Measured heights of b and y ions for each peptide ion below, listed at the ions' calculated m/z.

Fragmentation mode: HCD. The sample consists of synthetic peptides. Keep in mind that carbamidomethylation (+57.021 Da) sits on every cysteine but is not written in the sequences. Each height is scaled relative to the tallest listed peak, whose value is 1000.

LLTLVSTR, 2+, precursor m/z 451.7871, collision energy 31
175.119 | 380 y1; 227.175 | 563 b2; 231.637 | 2 y4²⁺; 276.167 | 24 y2; 288.179 | 38 y5²⁺; 328.223 | 93 b3; 338.703 | 1 y6²⁺; 363.199 | 187 y3
462.267 | 448 y4; 575.351 | 219 y5; 627.408 | 3 b6; 676.399 | 1000 y6; 789.483 | 90 y7

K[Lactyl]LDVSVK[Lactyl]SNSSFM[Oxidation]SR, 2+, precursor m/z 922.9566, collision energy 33
175.119 | 142 y1; 262.151 | 60 y2; 314.207 | 353 b2; 409.186 | 34 y3; 429.234 | 1000 b3; 501.279 | 16 b8²⁺; 528.303 | 116 b4; 556.255 | 34 y4
615.335 | 81 b5; 643.287 | 77 y5; 714.403 | 32 b6; 730.319 | 87 y6; 844.362 | 101 y7; 931.394 | 387 y8; 1131.510 | 357 y9; 1230.578 | 143 y10
1317.610 | 433 y11; 1416.679 | 82 y12; 1531.706 | 163 y13; 1644.790 | 33 y14

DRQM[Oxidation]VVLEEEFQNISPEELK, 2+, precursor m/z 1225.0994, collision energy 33
147.113 | 130 y1; 260.197 | 345 y2; 389.239 | 122 y3; 615.335 | 1000 y5; 702.367 | 771 y6; 745.366 | 203 b6; 858.450 | 274 b7; 987.493 | 177 b8
1204.621 | 755 y10; 1245.578 | 132 b10; 1333.663 | 216 y11; 1634.748 | 129 b13

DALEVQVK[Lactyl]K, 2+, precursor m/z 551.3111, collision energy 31
147.113 | 1000 y1; 187.071 | 193 b2; 300.155 | 100 b3; 347.229 | 153 y2; 429.198 | 46 b4; 446.297 | 65 y3; 458.279 | 5 y7²⁺; 528.266 | 11 b5
574.356 | 86 y4; 673.424 | 203 y5; 802.467 | 146 y6; 915.551 | 67 y7

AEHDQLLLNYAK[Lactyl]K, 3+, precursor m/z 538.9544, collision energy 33
147.113 | 75 y1; 201.087 | 10 b2; 291.119 | 26 b5²⁺; 291.168 | 15 y4²⁺; 338.146 | 61 b3; 347.229 | 419 y2; 347.661 | 32 b6²⁺; 348.190 | 9 y5²⁺
404.203 | 36 b7²⁺; 418.266 | 418 y3; 453.173 | 107 b4; 517.816 | 22 y8²⁺; 581.231 | 485 b5; 581.329 | 380 y4; 599.299 | 10 b10²⁺; 694.315 | 1000 b6
695.372 | 553 y5; 707.888 | 64 y11²⁺; 807.400 | 500 b7; 808.456 | 266 y6; 920.484 | 66 b8; 921.540 | 24 y7; 1034.526 | 34 b9

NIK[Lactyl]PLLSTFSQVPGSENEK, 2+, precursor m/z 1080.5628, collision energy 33
147.113 | 17 y1; 228.134 | 70 b2; 276.155 | 8 y2; 390.198 | 55 y3; 428.250 | 370 b3; 519.241 | 13 y4; 525.303 | 11 b4; 606.273 | 24 y5
638.387 | 20 b5; 663.294 | 33 y6; 751.471 | 16 b6; 760.347 | 1000 y7; 859.416 | 135 y8; 866.941 | 12 y16²⁺; 966.999 | 14 y17²⁺; 987.474 | 20 y9
1074.506 | 91 y10; 1173.651 | 21 b10; 1221.575 | 65 y11; 1322.622 | 67 y12; 1409.654 | 131 y13; 1522.738 | 41 y14; 1635.822 | 19 y15; 1732.875 | 186 y16

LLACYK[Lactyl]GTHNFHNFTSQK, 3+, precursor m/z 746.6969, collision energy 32
147.113 | 318 y1; 227.175 | 1000 b2; 275.171 | 161 y2; 298.213 | 156 b3; 362.203 | 228 y3; 458.243 | 35 b4; 463.251 | 253 y4; 558.779 | 34 b9²⁺
610.320 | 94 y5; 630.299 | 193 y10²⁺; 709.334 | 136 y12²⁺; 724.362 | 314 y6; 809.392 | 301 y13²⁺; 861.421 | 134 y7; 890.924 | 702 y14²⁺; 938.944 | 21 b15²⁺
1008.490 | 8 y8; 1063.000 | 18 y17²⁺; 1122.533 | 38 y9; 1259.592 | 83 y10; 1360.639 | 16 y11

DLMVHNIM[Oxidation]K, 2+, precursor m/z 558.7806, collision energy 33
147.113 | 265 y1; 229.118 | 1000 b2; 294.148 | 192 y2; 329.671 | 218 y5²⁺; 360.159 | 394 b3; 379.205 | 188 y6²⁺; 407.232 | 112 y3; 444.725 | 234 y7²⁺
459.227 | 48 b4; 501.267 | 87 y8²⁺; 521.275 | 274 y4; 596.286 | 130 b5; 658.334 | 638 y5; 710.329 | 214 b6; 757.403 | 345 y6; 823.413 | 177 b7
888.443 | 303 y7; 970.448 | 86 b8

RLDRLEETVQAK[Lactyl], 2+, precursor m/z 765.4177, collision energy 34
219.134 | 809 y1; 270.192 | 77 b2; 290.171 | 689 y2; 385.219 | 814 b3; 392.227 | 117 b6²⁺; 418.230 | 203 y3; 456.749 | 327 b7²⁺; 507.272 | 291 b8²⁺
541.320 | 100 b4; 556.807 | 426 b9²⁺; 620.836 | 1000 b10²⁺; 656.354 | 521 b11²⁺; 747.388 | 187 y6; 783.447 | 198 b6; 912.490 | 83 b7; 1112.606 | 99 b9
1145.616 | 615 y9; 1240.664 | 59 b10; 1311.702 | 97 b11; 1373.727 | 130 y11

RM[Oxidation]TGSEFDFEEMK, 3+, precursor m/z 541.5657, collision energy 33
147.113 | 225 y1; 203.099 | 23 b3²⁺; 231.610 | 21 b4²⁺; 275.126 | 35 b5²⁺; 278.153 | 343 y2; 304.144 | 47 b2; 342.157 | 54 y5²⁺; 405.191 | 63 b3
407.196 | 174 y3; 462.213 | 222 b4; 470.695 | 10 b8²⁺; 473.205 | 17 y7²⁺; 536.238 | 297 y4; 549.245 | 333 b5; 660.277 | 85 y11²⁺; 678.288 | 1000 b6
683.307 | 516 y5; 798.334 | 649 y6; 825.356 | 53 b7; 940.383 | 123 b8; 945.402 | 272 y7; 1074.445 | 22 y8